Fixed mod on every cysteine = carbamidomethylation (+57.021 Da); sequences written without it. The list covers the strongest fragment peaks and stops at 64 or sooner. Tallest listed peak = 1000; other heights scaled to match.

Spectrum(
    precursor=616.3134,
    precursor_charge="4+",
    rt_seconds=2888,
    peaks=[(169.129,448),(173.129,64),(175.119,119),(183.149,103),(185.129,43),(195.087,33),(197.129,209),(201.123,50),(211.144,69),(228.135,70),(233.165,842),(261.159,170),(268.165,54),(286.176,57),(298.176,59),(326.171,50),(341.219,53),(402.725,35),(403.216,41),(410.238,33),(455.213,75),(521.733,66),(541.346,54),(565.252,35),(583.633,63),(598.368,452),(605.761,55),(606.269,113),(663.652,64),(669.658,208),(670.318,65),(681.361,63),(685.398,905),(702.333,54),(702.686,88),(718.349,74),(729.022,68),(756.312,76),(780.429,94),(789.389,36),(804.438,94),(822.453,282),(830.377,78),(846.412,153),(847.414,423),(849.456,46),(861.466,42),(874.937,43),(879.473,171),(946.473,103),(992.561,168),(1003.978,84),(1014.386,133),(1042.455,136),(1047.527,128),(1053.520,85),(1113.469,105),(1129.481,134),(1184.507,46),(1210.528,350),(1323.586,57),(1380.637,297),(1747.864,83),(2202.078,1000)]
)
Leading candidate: FLPVEEPREEEDLGHSGGPLVR
Certainty: 90%
Chemical formula: C108H168N30O36
Monoisotopic mass: 2461.2238 Da
Intensity explained: 54%
Backbone bonds with an ion: 9 of 21
Protein match: Pantoate--beta-alanine ligase (SMACR_03747, A0A8S8ZKS7)
Position in protein: 416-437
Protein's organism: Sordaria macrospora
Neutral mass: 2461.224 Da
Residues the ladder does not order: F1-L2, P3-E6, P7-D12, G18-V21
Peak assignments:
- 175.12: y1+
- 183.15: internal LP-CO
- 195.09: internal GH
- 197.13: internal PV
- 211.14: internal LP
- 233.17: a2+
- 261.16: b2+
- 268.17: internal GPL
- 326.17: internal PVE
- 402.73: y8-H2O++
- 403.22: y8-NH3++
- 455.21: internal PVEE
- 541.35: y5+
- 598.37: y6+
- 685.40: y7+
- 756.31: internal PREEED
- 804.44: y8-H2O+
- 822.45: y8+
- 861.47: y9-H2O+
- 879.47: y9+
- 992.56: y10+
- 1747.86: y16+
- 2202.08: y20+
Apparently also in the isolation window: IATVGALSDMPR (2+, m/z 615.83): b2+ 185.13, b3+ 286.18, y6+ 718.35, y7+ 789.39, y8+ 846.41

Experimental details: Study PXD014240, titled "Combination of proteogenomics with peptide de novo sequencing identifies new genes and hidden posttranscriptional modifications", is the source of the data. Species: Sordaria macrospora. Sample details: strain: R19027 (wild type); genotype: wild type; genome: PRJNA391581; material: mycelium; time: 7 days; medium: BMM liquid medium; method: trypsin digestion, pH 8. The peptides result from digestion with trypsin.